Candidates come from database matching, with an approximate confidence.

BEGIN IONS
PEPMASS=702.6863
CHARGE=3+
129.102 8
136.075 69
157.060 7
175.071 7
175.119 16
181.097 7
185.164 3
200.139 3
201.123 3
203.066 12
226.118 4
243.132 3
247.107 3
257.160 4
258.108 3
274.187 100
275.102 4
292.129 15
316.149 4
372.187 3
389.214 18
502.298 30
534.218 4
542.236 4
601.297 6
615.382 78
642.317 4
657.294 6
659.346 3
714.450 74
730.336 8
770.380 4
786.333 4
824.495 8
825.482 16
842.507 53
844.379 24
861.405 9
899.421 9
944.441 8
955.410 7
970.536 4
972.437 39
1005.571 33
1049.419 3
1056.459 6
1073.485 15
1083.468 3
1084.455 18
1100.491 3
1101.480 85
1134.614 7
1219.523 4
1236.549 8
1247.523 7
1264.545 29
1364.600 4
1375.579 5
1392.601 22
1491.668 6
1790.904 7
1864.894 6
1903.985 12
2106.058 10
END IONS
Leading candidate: SDLERQ[+0.9840]NQEYQVLLDVR
Chance of being right: 95%
Close rivals: SDLERQN[+0.9840]QEYQVLLDVR (confidence 5%)
Localization is not certain.
Calculated monoisotopic mass: 2105.0389 Da; Cleavages seen: 14 of 16
Ions assigned, assuming the first: {"immonium Y": 136.075, "a2": 175.071, "y1": 175.119, "b2": 203.066, "LE internal": 243.132, "y2-NH3": 257.160, "QE internal": 258.108, "y2": 274.187, "YQ internal": 292.129, "b3": 316.149, "y3-NH3": 372.187, "y3": 389.214, "y4": 502.298, "b9-H2O^2+": 542.236, "b5": 601.297, "y5": 615.382, "y6": 714.450, "b6": 730.336, "y7-H2O": 824.495, "y7-NH3": 825.482, "y7": 842.507, "b7": 844.379, "a8": 944.441, "b8-NH3": 955.410, "b8": 972.437, "y8": 1005.571, "a9": 1073.485, "b9-H2O": 1083.468, "b9-NH3": 1084.455, "b9": 1101.480, "y9": 1134.614, "a10": 1236.549, "b10-NH3": 1247.523, "b10": 1264.545, "a11": 1364.600, "b11-NH3": 1375.579, "b11": 1392.601, "b12": 1491.668, "y14": 1790.904, "y15": 1903.985}

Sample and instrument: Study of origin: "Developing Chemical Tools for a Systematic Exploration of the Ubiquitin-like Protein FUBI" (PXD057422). The sample is from Homo sapiens. Conditions of this sample: strain: HEK293T; material: cell lysate pulldown; extract: neutravidin affinity pulldown. Protein digestion was performed with trypsin. These spectra were measured on Orbitrap Exploris 480. The software merged each recognised isotope cluster into one peak at charge 1.